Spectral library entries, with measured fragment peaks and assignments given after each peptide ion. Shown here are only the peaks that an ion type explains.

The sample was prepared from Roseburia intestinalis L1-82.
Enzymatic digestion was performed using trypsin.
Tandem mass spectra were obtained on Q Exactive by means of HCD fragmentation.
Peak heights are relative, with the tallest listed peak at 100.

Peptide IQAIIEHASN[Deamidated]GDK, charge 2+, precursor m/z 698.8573
MZ:101.07, rel:3, label:imm(Q)
MZ:110.07, rel:17, label:imm(H)
MZ:129.10, rel:25, label:y1-H2O
MZ:130.09, rel:12, label:y1-NH3
MZ:147.11, rel:17, label:y1
MZ:157.13, rel:8, label:int(AI-CO)
MZ:172.11, rel:6, label:int(QA-CO)
MZ:185.13, rel:5, label:int(AI)
MZ:200.10, rel:13, label:int(QA)
MZ:209.10, rel:6, label:int(HA)
MZ:214.15, rel:3, label:a2
MZ:225.12, rel:24, label:b2-NH3
MZ:242.15, rel:89, label:b2
MZ:262.14, rel:6, label:y2
MZ:267.11, rel:5, label:int(EH)
MZ:295.18, rel:5, label:b3-H2O
MZ:296.16, rel:8, label:b3-NH3
MZ:298.21, rel:2, label:int(AII)
MZ:313.19, rel:100, label:b3
MZ:319.16, rel:24, label:y3
MZ:380.19, rel:3, label:int(IEH)
MZ:398.28, rel:9, label:a4
MZ:411.16, rel:5, label:int(HASN[Deamidated])
MZ:426.27, rel:13, label:b4
MZ:434.19, rel:11, label:y4
MZ:486.22, rel:6, label:y9++
MZ:521.22, rel:16, label:y5
MZ:542.77, rel:3, label:y10++
MZ:578.28, rel:11, label:y11++
MZ:592.26, rel:25, label:y6
MZ:633.31, rel:9, label:y12-H2O++
MZ:633.81, rel:18, label:y12-NH3++
MZ:642.32, rel:2, label:y12++
MZ:642.81, rel:3, label:y12++ iso1
MZ:729.32, rel:26, label:y7
MZ:840.35, rel:10, label:y8-H2O
MZ:858.36, rel:26, label:y8
MZ:953.43, rel:5, label:y9-H2O
MZ:971.44, rel:40, label:y9
MZ:1084.53, rel:22, label:y10
MZ:1137.55, rel:6, label:y11-H2O
MZ:1138.54, rel:3, label:y11-NH3
MZ:1155.56, rel:47, label:y11
MZ:1266.60, rel:2, label:y12-NH3
Certainty: 99%